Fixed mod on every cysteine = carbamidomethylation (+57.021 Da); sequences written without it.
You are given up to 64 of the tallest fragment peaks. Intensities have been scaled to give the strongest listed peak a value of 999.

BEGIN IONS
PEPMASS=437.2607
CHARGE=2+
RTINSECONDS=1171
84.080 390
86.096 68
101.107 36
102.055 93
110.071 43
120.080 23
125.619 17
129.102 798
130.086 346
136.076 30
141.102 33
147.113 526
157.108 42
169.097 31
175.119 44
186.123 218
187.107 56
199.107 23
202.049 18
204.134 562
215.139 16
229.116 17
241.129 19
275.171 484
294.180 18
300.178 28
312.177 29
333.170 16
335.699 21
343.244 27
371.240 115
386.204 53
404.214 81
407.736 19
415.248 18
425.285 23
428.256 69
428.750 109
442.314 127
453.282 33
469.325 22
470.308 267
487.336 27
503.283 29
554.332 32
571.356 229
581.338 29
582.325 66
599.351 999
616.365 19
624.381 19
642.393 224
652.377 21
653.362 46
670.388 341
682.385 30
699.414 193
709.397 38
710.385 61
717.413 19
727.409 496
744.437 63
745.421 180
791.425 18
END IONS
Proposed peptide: RTLVEAGK
P(correct): 0.99
PTMs: none | Molecular formula: C37H68N12O12 | Calculated mass: 872.5080 Da | Bonds covered: 7 of 7 | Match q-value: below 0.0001 | Order taken from the database: none
Fragment ions:
y1: 147.113
y2: 204.134
y3: 275.171
y4: 404.214
y5: 503.283
y6: 616.365
y7: 717.413
b3: 371.240
b4: 470.308
b5: 599.351
b5²⁺: 300.178
b6: 670.388
b6²⁺: 335.699
b7: 727.409
y1-H2O: 129.102
y1-NH3: 130.086
y2-H2O: 186.123
y2-NH3: 187.107
y4-H2O: 386.204
b2-NH3: 241.129
b4-NH3: 453.282
b5-H2O: 581.338
b5-NH3: 582.325
b6-H2O: 652.377
b6-NH3: 653.362
b7-H2O: 709.397
b7-NH3: 710.385
a3: 343.244
a4: 442.314
a5: 571.356
a6: 642.393
a7: 699.414
prec-H2O²⁺: 428.256
prec-NH3²⁺: 428.750
int TL: 215.139
int VE: 229.116
Imm-K-NH3: 84.080
Imm-L/I: 86.096
Imm-K: 101.107
Imm-E: 102.055

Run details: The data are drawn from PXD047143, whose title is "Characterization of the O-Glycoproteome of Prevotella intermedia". The sample was sourced from Prevotella intermedia ATCC 25611 = DSM 20706. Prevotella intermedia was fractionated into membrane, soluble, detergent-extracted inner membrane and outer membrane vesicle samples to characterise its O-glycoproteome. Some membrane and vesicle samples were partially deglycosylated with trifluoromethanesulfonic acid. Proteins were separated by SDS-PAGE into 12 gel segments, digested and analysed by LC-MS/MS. Cells lysed and fractionated; SDS-PAGE into 12 gel segments, in-gel trypsin digestion; Dionex UHPLC with Orbitrap Fusion Lumos, FAIMS, HCD/CID/ETD/EThcD. Sample conditions: strain: ATCC 25611. Enzymatic digestion was performed using trypsin. Measurements were performed with Orbitrap Fusion Lumos as the instrument.